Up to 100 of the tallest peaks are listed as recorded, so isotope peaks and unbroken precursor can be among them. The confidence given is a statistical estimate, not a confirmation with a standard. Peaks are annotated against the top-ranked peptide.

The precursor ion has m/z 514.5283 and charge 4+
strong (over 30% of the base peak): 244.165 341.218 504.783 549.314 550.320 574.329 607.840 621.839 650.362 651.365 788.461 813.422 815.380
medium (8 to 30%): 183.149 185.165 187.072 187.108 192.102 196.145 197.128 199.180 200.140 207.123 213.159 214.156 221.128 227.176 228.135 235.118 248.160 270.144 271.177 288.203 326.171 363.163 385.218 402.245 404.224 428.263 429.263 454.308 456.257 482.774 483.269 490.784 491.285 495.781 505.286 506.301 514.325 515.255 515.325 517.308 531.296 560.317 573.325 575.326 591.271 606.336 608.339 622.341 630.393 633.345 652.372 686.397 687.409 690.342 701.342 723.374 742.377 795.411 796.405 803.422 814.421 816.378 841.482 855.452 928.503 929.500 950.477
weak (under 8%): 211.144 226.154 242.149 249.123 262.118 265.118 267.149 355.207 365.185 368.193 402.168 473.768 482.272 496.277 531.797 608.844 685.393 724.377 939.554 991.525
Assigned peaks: b2 at 187.072 | y2-NH3 at 271.177 | y2 at 288.203 | b6++ at 355.207 | int TFN at 363.163 | y3-NH3 at 385.218 | y3 at 402.245 | a4 at 428.263 | b4 at 456.257 | b9-H2O++ at 495.781 | b9-NH3++ at 496.277 | b9++ at 504.783 | b9++ isotope at 505.286 | y4 at 549.314 | y4 isotope at 550.320 | b11++ at 621.839 | b11++ isotope at 622.341 | y5 at 650.362 | y5 isotope at 651.365 | y5 2nd isotope at 652.372 | b7-H2O at 788.461 | y6-H2O at 795.411 | y6-NH3 at 796.405 | y6 at 813.422 | y6 isotope at 814.421 | y7 at 950.477 | b9-NH3 at 991.525
Rank 1: DALRPRPTTPHYTFNLR
Conf.: firm, 99%
PTMs: none
Calculated monoisotopic mass: 2054.0810 Da
Matched intensity: 39%
Bond coverage: 10 of 16
Observed mass: 2054.084 Da
Order not fixed by the main ion series: D1-A2, L3-R4, P5-R6, P7-T9, L16-R17

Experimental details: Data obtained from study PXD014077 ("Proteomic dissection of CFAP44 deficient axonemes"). Sample organism: Leishmania mexicana MHOM/GT/2001/U1103. Recorded for this sample: strain: MHOM/GT/2001/U1103 Cas9 T7; material: flagellar skeletons (axonemes) of promastigotes; genotype: parental (Cas9 T7); extract: detergent- and salt-insoluble flagellar skeleton fraction. Protease used: trypsin. Spectra were recorded on Q Exactive using HCD fragmentation.